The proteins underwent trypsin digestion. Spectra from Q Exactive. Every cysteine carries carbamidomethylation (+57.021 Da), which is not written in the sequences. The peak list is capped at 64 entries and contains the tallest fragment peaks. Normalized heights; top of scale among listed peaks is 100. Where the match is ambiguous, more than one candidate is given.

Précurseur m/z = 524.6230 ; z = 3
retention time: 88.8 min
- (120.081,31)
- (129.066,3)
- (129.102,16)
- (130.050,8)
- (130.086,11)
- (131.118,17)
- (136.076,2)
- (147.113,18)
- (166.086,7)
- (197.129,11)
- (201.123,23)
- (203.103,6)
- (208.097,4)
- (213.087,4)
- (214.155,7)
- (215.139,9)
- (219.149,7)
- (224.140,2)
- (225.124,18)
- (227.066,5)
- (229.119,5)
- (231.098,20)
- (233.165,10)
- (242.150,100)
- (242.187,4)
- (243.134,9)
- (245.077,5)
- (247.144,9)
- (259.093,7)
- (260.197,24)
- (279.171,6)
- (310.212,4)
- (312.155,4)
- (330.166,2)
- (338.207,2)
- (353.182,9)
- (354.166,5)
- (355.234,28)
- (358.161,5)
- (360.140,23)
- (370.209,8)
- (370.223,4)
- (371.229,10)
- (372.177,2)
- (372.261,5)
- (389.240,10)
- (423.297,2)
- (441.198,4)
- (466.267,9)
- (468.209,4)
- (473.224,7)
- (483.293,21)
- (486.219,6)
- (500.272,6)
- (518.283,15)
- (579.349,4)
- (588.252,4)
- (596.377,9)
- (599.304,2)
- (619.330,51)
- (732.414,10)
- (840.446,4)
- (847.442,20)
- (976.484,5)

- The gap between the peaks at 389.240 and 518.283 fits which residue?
  Difference 129.043, in line with glutamate (E) (residue mass 129.043).

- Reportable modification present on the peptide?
  Negative.

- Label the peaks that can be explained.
  147.113 y1 +K | 260.197 y2 +L | 389.240 y3 +E | 518.283 y4 +E | 619.330 y5 +T | 732.414 y6 +I | 847.442 y7 +D | 976.484 y8 +E | 242.150 b2 +LQ | 355.234 b3 +I | 483.293 b4 +Q | 596.377 b5 +L | 840.446 b7 +ED | 129.102 y1-H2O | 130.086 y1-NH3 | 242.187 y2-H2O | 371.229 y3-H2O | 500.272 y4-H2O | 224.140 b2-H2O | 225.124 b2-NH3 | 338.207 b3-NH3 | 466.267 b4-NH3 | 579.349 b5-NH3 | 214.155 a2 | 197.129 internal-IT-H2O | 201.123 internal-DI-CO | 203.103 internal-TE-CO | 213.087 internal-TE-H2O | 215.139 internal-IT | 227.066 internal-ED-H2O | 229.119 internal-DI | 231.098 internal-TE | 243.134 internal-LE | 245.077 internal-ED | 259.093 internal-EE | 312.155 internal-DIT-H2O | 330.166 internal-DIT | 354.166 internal-EEL-H2O | 358.161 internal-LED | 360.140 internal-TEE | 370.209 internal-QIQ | 372.177 internal-EEL | 473.224 internal-ITEE | 486.219 internal-QLED

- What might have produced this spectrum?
  LQIQLEDITEELK
Assignment confidence: secure, 99%